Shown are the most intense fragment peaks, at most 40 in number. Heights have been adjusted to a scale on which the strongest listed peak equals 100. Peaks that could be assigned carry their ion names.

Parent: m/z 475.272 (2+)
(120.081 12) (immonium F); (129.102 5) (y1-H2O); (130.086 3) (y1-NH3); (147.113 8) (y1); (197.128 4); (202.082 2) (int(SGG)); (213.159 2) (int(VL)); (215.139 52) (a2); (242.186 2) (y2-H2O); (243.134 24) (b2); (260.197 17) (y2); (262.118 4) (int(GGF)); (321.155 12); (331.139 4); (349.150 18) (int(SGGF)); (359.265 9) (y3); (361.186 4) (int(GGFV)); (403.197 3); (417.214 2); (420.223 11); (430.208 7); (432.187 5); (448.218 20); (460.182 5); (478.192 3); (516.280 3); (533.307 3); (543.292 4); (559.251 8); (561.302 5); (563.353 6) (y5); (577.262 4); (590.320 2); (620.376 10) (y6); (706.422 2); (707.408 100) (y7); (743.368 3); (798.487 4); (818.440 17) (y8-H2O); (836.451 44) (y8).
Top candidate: IESGGFVLK, probability 0.99
Mods: none
Formula: C44H72N10O13
Explained intensity: 75%
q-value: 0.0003
Protein: tRNA pseudouridine synthase B (truB, P65854)
Protein positions: 202-210
Organism: Staphylococcus aureus

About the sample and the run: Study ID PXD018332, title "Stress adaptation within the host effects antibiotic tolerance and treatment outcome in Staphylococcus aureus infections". The sample was obtained from Staphylococcus aureus. Enzyme: trypsin. Mass spectrometer: Q Exactive.